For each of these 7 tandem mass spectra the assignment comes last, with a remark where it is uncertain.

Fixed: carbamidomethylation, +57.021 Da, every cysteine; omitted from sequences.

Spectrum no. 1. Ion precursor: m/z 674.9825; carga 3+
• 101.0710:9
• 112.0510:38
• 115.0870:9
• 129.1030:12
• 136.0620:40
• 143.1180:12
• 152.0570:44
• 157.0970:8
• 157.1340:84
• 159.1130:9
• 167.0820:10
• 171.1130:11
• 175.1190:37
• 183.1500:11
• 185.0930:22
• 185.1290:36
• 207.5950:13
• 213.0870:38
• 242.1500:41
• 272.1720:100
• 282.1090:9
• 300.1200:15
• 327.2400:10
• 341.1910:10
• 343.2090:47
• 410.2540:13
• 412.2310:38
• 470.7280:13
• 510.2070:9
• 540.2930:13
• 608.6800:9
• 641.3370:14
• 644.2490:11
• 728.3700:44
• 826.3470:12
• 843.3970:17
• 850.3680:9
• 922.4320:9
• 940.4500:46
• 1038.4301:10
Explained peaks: 175.1190 y1 +R, 272.1720 y2 +P, 510.2070 y4 +AS[Phospho], 826.3470 y7 +STQ, 1038.4301 y9 +PD, 185.1290 b2 +AI, 242.1500 b3 +G, 341.1910 y3-H3PO4, 412.2310 y4-H3PO4, 540.2930 y5-H3PO4, 641.3370 y6-H3PO4, 728.3700 y7-H3PO4, 843.3970 y8-H3PO4, 940.4500 y9-H3PO4, 470.7280 y9-H3PO4^2, 157.1340 a2, 143.1180 int. IG-CO, 171.1130 int. IG, 185.0930 int. PD-CO, 213.0870 int. PD, 282.1090 int. PDS-H2O, 300.1200 int. PDS, 101.0710 imm Q
Peptide candidates:
  AIGLTGNGSVNPDSTQAS[Phospho]PR at M+1 (0.99)

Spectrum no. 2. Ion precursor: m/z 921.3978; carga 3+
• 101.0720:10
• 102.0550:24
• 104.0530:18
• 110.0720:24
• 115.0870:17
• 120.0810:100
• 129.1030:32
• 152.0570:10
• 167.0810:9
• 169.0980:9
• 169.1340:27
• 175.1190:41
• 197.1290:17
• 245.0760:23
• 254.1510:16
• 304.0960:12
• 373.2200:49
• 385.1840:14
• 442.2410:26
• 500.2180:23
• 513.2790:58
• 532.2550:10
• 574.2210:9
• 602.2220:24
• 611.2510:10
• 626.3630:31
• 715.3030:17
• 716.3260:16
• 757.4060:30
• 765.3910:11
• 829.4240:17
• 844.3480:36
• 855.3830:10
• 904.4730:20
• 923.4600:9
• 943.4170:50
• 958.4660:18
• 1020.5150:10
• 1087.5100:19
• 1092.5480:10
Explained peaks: 175.1190 y1 +R, 373.2200 y3 +PT, 611.2510 y5 +AS[Phospho], 855.3830 y7 +MI, 602.2220 b5, 715.3030 b6 +I, 844.3480 b7 +E, 943.4170 b8 +V, 442.2410 y4-H3PO4, 513.2790 y5-H3PO4, 626.3630 y6-H3PO4, 757.4060 y7-H3PO4, 904.4730 y8-H3PO4, 1092.5480 y10-H3PO4, 169.1340 int. VP-CO, 197.1290 int. VP, 245.0760 int. DE, 254.1510 int. PVG, 304.0960 int. GMD, 500.2180 int. PVGMD, 102.0550 imm E, 104.0530 imm M, 110.0720 imm H, 120.0810 imm F
Peptide candidates:
  DSDFHIEVPVGMDESTFMIAS[Phospho]PTR at M+1 (0.99)

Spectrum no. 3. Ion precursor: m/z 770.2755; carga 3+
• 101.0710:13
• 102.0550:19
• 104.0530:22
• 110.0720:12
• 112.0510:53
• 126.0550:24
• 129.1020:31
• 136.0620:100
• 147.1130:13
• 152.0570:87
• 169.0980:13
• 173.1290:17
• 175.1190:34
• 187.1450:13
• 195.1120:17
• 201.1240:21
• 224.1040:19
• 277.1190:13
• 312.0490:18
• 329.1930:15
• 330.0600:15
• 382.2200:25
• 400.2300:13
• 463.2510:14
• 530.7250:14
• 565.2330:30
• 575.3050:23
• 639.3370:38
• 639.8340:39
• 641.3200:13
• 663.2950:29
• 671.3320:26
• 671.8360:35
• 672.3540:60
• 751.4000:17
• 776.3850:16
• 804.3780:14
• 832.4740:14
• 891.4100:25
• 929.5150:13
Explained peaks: 147.1130 y1 +K, 663.2950 y6, 776.3850 y7 +I, 891.4100 y8 +D, 129.1020 y1-H2O, 201.1240 y2-NH3, 102.0550 imm E, 104.0530 imm M
Peptide candidates:
  KNDDS[Phospho]DDEDDGMDIDDNTAK at M+1 (0.60)

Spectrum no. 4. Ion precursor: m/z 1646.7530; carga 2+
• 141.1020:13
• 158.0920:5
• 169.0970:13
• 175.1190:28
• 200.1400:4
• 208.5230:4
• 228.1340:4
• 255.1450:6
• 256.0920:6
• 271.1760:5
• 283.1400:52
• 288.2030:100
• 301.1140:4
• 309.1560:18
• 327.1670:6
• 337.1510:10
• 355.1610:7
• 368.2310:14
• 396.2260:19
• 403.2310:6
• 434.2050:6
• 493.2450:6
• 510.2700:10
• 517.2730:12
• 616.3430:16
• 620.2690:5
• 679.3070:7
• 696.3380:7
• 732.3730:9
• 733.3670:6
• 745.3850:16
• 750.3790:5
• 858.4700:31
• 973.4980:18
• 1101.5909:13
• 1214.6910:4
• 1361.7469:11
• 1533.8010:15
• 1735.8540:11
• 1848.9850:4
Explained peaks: 175.1190 y1 +R, 288.2030 y2 +L, 403.2310 y3 +D, 517.2730 y4 +N, 616.3430 y5 +V, 745.3850 y6 +E, 858.4700 y7 +I, 973.4980 y8 +D, 1101.5909 y9 +K, 1361.7469 y11 +FI, 1533.8010 y13 +GD, 1735.8540 y15 +SD, 158.0920 y1-NH3, 271.1760 y2-NH3, 256.0920 b3-H3PO4, 355.1610 b4-H3PO4, 750.3790 b8-H3PO4, 141.1020 int. PA-CO, 169.0970 int. PA, 200.1400 int. NI-CO, 228.1340 int. NI, 283.1400 int. PAN, 301.1140 int. NGE, 396.2260 int. PANI, 510.2700 int. PANIN
Peptide candidates:
  EGS[Phospho]VPANINGEMYISDGDFIKDIEVNDLR at M+2 (0.80)
  EGSVPANINGEMY[Phospho]ISDGDFIKDIEVNDLR at M+2 (0.10)
  EGSVPANINGEMYIS[Phospho]DGDFIKDIEVNDLR at M+2 (0.05)
  EGS[Phospho]VPANIN[Deamidated]GEMYISDGDFIKDIEVNDLR at M+1 (0.05)

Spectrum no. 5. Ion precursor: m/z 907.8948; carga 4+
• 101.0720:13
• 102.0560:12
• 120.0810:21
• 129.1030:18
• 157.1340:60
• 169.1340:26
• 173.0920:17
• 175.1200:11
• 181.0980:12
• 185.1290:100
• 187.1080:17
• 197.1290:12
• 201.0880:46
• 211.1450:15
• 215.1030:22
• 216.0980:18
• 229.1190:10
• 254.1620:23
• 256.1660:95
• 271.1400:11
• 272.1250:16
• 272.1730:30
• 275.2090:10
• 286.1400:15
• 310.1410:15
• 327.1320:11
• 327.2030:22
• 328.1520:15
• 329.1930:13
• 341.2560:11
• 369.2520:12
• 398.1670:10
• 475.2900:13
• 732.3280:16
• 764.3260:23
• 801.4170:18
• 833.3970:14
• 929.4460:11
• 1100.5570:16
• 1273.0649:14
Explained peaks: 275.2090 y2 +KK, 475.2900 y4 +AE, 801.4170 y7 +PND, 185.1290 b2 +AL, 256.1660 b3 +A, 369.2520 b4 +L, 129.1030 y1-H2O, 1273.0649 y24-H3PO4^2, 157.1340 a2, 341.2560 a4, 216.0980 int. SGA, 272.1250 int. AEA, 327.1320 int. PND, 398.1670 int. APND, 101.0720 imm Q, 102.0560 imm E
Peptide candidates:
  ALALAEAESQPVTES[Phospho]EAAHDEHEDSGAPNDAEKK at M+2 (0.15)
  ALALAEAESQ[Deamidated]PVT[Phospho]ESEAAHDEHEDSGAPNDAEKK at M+1 (0.15)
  ALALAEAESQPVTESEAAHDEHEDS[Phospho]GAPNDAEKK at M+2 (0.15)
  ALALAEAESQPVT[Phospho]ESEAAHDEHEDSGAPNDAEKK at M+2 (0.10)

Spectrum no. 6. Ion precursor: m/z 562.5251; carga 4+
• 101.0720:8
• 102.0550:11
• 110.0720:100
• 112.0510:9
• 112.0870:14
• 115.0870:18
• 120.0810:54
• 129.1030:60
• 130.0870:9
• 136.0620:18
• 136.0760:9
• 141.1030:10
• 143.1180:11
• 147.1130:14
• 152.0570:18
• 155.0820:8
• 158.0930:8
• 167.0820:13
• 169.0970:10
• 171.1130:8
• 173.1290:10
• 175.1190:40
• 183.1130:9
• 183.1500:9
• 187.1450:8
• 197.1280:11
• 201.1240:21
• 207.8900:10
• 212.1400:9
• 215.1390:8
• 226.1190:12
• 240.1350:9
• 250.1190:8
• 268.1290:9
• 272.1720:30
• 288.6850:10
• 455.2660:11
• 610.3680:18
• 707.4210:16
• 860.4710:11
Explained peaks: 175.1190 y1 +R, 272.1720 y2 +P, 610.3680 y5 +PQL, 707.4210 y6 +P, 158.0930 y1-NH3, 101.0720 imm Q, 110.0720 imm H, 112.0870 imm R-NH3
Peptide candidates:
  SSHMSSHILPST[Phospho]PPPPQLPR at M+1 (0.15)
  SSHMS[Phospho]SHILPSTPPPPQLPR at M+1 (0.10)
  S[Phospho]SHMSSHILPSTPPPPQLPR at M+1 (0.10)
  SSHMSS[Phospho]HILPSTPPPPQLPR at M+1 (0.10)
These differ only in where the modification sits.

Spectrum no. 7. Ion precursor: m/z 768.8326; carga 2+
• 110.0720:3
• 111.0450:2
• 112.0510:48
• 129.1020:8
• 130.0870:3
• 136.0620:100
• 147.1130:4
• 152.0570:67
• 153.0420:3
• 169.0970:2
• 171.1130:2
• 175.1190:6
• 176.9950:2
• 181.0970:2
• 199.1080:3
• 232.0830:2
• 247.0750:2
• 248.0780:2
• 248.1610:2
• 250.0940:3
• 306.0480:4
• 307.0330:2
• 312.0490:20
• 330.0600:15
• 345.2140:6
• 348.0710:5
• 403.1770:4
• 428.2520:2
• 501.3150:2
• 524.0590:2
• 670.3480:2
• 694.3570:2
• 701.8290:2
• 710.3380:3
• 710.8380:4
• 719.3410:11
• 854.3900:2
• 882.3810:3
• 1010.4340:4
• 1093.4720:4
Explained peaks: 147.1130 y1 +K, 248.1610 y2 +T, 345.2140 y3 +P, 403.1770 b3 +RMD, 882.3810 b8, 1010.4340 b9 +Q, 129.1020 y1-H2O, 130.0870 y1-NH3, 428.2520 y4-H3PO4, 1093.4720 b10-H3PO4, 854.3900 a8, 719.3410 precursor-H3PO4^2
Peptide candidates:
  RMDASGTYQT[Phospho]PTK at M+1 (0.90)

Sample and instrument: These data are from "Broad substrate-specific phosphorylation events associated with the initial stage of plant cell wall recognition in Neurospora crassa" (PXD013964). The sample was prepared from Neurospora crassa. enzyme=trypsin. Mass spectrometer used: Q Exactive.